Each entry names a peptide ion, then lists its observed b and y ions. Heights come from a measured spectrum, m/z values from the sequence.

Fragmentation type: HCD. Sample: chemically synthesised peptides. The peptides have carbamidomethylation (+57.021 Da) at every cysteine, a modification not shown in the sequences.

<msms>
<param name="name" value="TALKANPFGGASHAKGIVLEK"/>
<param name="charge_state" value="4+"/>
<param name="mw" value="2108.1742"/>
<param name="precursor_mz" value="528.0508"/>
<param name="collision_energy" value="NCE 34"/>
<productMz>1081.636 994.604 857.545 848.462 843.472 812.944 786.508 755.922 726.391 707.396 696.404 670.049 658.413 646.370 633.862 608.676 605.351 599.351 576.840 541.322 504.284 497.806 488.308 485.308 429.276 422.910 414.271 403.903 389.239 348.706 300.179 286.176 276.155 173.092 147.113</productMz>
<i>1 2 6 8 2 4 5 16 2 15 4 3 7 11 100 5 12 59 2 8 12 7 6 5 1 1 1 1 10 9 2 3 11 24 27</i>
<label>"y(10)" "y(9)" "y(8)" "y(17)^2+" "b(8)" "y(16)^2+" "y(7)" "y(15)^2+" "b(15)^2+" "y(14)^2+" "b(7)" "y(20)^3+" "y(6)" "y(19)^3+" "y(13)^2+" "y(18)^3+" "y(12)^2+" "b(6)" "y(11)^2+" "y(10)^2+" "y(15)^3+" "y(9)^2+" "y(4)" "b(5)" "y(8)^2+" "y(13)^3+" "b(4)" "y(12)^3+" "y(3)" "b(7)^2+" "b(6)^2+" "b(3)" "y(2)" "b(2)" "y(1)"</label>
</msms>

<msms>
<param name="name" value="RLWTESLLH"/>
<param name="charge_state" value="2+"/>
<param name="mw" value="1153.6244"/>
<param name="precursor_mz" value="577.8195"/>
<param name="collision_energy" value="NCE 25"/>
<productMz>999.562 998.531 886.478 773.394 699.367 686.362 500.285 469.277 456.272 443.743 387.201 382.245 269.161 156.077</productMz>
<i>85 2 24 5 1 5 1 4 2 2 1 2 16 100</i>
<label>"b(8)" "y(8)" "b(7)" "b(6)" "y(6)" "b(5)" "b(8)^2+" "y(4)" "b(3)" "b(7)^2+" "b(6)^2+" "y(3)" "y(2)" "y(1)"</label>
</msms>

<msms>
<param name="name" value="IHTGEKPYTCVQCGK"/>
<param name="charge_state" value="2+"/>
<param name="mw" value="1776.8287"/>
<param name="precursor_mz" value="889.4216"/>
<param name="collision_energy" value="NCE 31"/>
<productMz>1527.693 1426.645 1414.678 1369.624 1286.620 1240.581 1187.551 1112.486 1027.521 1015.434 926.473 852.370 832.880 816.369 787.858 764.350 751.323 713.826 707.843 685.316 666.357 643.814 620.794 594.279 591.292 538.262 492.223 409.219 364.165 352.198 251.150 204.134 147.113</productMz>
<i>40 27 15 4 11 21 4 100 4 3 6 16 44 4 4 47 15 3 4 3 25 3 4 5 9 24 18 3 43 30 81 13 3</i>
<label>"y(13)" "y(12)" "b(12)" "y(11)" "b(11)" "y(10)" "b(10)" "y(9)" "b(9)" "y(8)" "b(8)" "y(7)" "y(14)^2+" "b(14)^2+" "b(13)^2+" "y(13)^2+" "y(6)" "y(12)^2+" "b(12)^2+" "y(11)^2+" "b(6)" "b(11)^2+" "y(10)^2+" "b(10)^2+" "y(5)" "b(5)" "y(4)" "b(4)" "y(3)" "b(3)" "b(2)" "y(2)" "y(1)"</label>
</msms>

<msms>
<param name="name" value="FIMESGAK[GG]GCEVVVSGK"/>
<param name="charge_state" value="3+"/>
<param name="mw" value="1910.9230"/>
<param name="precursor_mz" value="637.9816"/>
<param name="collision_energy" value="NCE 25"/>
<productMz>1391.695 1304.663 1247.641 1176.604 934.466 883.416 882.935 877.445 826.393 761.855 760.872 736.333 717.414 696.351 662.787 652.835 624.324 608.275 588.806 588.372 521.243 489.303 439.226 392.200 390.235 291.166 261.160 204.134 147.113</productMz>
<i>1 1 1 4 18 5 7 3 100 2 14 1 5 25 1 8 3 1 6 4 2 8 2 3 9 14 26 3 2</i>
<label>"y(13)" "y(12)" "y(11)" "y(10)" "y(9)" "b(16)^2+" "y(16)^2+" "y(8)" "y(15)^2+" "b(13)^2+" "y(14)^2+" "b(7)" "y(7)" "y(13)^2+" "b(11)^2+" "y(12)^2+" "y(11)^2+" "b(5)" "y(10)^2+" "y(6)" "b(4)" "y(5)" "y(8)^2+" "b(3)" "y(4)" "y(3)" "b(2)" "y(2)" "y(1)"</label>
</msms>

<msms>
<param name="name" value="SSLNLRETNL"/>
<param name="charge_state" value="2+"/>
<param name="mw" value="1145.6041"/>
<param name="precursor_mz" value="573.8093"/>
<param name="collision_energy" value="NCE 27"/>
<productMz>1059.579 1015.517 972.547 901.474 859.463 800.426 745.420 671.383 632.336 530.293 515.282 508.262 486.777 476.235 451.241 430.235 402.198 400.717 347.193 288.155 246.145 175.071 132.102</productMz>
<i>3 29 36 35 100 13 40 15 45 3 8 10 14 2 3 1 14 2 5 7 26 37 19</i>
<label>"y(9)" "b(9)" "y(8)" "b(8)" "y(7)" "b(7)" "y(6)" "b(6)" "y(5)" "y(9)^2+" "b(5)" "b(9)^2+" "y(8)^2+" "y(4)" "b(8)^2+" "y(7)^2+" "b(4)" "b(7)^2+" "y(3)" "b(3)" "y(2)" "b(2)" "y(1)"</label>
</msms>

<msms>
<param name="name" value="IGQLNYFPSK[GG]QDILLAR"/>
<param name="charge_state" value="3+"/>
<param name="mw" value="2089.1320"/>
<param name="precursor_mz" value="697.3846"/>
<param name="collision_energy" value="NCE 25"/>
<productMz>1401.785 1254.716 1157.664 1070.632 989.031 960.521 896.491 839.949 836.430 828.494 782.928 753.373 701.396 700.435 695.859 689.362 627.862 585.408 579.336 535.819 526.298 472.324 414.751 412.255 359.240 299.171 246.156 175.119 171.113</productMz>
<i>2 14 2 1 17 3 15 17 8 15 10 2 41 18 1 6 100 11 5 8 4 17 2 6 9 29 7 4 5</i>
<label>"y(11)" "y(10)" "y(9)" "y(8)" "y(16)^2+" "y(15)^2+" "y(14)^2+" "y(13)^2+" "b(7)" "y(7)" "y(12)^2+" "b(12)^2+" "y(11)^2+" "y(6)" "b(11)^2+" "b(6)" "y(10)^2+" "y(5)" "y(9)^2+" "y(8)^2+" "b(5)" "y(4)" "y(7)^2+" "b(4)" "y(3)" "b(3)" "y(2)" "y(1)" "b(2)"</label>
</msms>

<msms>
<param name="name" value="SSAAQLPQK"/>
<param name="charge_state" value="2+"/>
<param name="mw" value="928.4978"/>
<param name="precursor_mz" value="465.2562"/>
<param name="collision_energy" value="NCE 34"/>
<productMz>842.473 755.441 684.404 613.367 485.308 372.224 317.146 275.171 246.108 175.071 147.113</productMz>
<i>3 34 33 13 25 100 5 7 9 22 30</i>
<label>"y(8)" "y(7)" "y(6)" "y(5)" "y(4)" "y(3)" "b(4)" "y(2)" "b(3)" "b(2)" "y(1)"</label>
</msms>